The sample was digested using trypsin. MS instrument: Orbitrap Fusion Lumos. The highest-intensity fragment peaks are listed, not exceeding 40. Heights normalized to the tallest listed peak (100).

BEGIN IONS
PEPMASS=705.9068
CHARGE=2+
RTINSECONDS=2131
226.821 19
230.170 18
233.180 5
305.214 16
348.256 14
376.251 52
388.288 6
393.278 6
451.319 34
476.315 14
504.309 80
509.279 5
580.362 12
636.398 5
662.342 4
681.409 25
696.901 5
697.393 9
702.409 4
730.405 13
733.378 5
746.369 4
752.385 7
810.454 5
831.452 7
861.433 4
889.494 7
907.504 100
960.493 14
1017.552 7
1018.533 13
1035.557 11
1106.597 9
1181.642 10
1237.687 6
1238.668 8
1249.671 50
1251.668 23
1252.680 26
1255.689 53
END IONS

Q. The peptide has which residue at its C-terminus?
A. K, lysine.

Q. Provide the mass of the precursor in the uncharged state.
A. From (m/z − 1.00728) × 2 we get 1409.799 Da.

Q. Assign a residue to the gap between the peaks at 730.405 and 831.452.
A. The distance between the peaks is 101.047, which fits the residue mass of threonine (T), 101.048.

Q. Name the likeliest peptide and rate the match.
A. [TMTpro]-AQPETEK[TMTpro], probability 0.99

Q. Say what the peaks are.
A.
whole tag	305.214
a1	348.256
b1	376.251
y1	451.319
a2	476.315
b2	504.309
y6-H2O^2	509.279
y2	580.362
y3	681.409
p-H2O^2	696.901
p-NH3^2	697.393
a4	702.409
b4	730.405
y4	810.454
b5	831.452
y5-H2O	889.494
y5	907.504
b6	960.493
y6-H2O	1017.552
y6-NH3	1018.533
y6	1035.557

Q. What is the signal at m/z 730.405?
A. For m/z 730.405, the assignment is b4: the first 4 residues (AQPE), charge 1+.

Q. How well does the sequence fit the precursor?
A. With a calculated m/z of 705.9078, the error comes to -1.5 ppm.

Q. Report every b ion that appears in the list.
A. b1, b2, b4, b5 and b6.

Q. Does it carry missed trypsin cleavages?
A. The peptide contains none.